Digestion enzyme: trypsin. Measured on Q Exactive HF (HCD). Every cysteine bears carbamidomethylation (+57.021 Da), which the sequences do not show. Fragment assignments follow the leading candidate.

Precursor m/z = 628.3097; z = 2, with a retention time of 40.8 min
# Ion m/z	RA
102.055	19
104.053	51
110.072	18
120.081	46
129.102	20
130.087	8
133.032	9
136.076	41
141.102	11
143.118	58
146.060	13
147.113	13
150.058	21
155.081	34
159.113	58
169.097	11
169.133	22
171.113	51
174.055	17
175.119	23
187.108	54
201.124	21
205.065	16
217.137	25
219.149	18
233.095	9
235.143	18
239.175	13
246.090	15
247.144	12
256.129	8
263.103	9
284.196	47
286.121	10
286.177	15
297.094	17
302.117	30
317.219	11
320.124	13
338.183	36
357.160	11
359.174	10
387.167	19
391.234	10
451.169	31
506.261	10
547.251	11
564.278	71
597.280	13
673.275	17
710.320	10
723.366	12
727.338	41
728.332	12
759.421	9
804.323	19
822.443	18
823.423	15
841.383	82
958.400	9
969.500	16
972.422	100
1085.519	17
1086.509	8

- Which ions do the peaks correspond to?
  y(1) +R 175.12 | y(2) +Y 338.18 | y(4) +PE 564.28 | y(5) +Y 727.34 | y(6) +N 841.38 | y(7) +M 972.42 | b(2) +GL 171.11 | b(3) +L 284.20 | y(4)-NH3 547.25 | y(5)-NH3 710.32 | a(2) 143.12 | int. MN 246.09 | int. LMN 359.17 | imm. E 102.06 | imm. M 104.05 | imm. Y 136.08

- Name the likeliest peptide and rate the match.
  1. GLLMNYPEYR (prob. 0.99)

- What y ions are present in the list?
  y1, y2, y4, y5, y6 and y7.

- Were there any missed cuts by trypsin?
  It has none.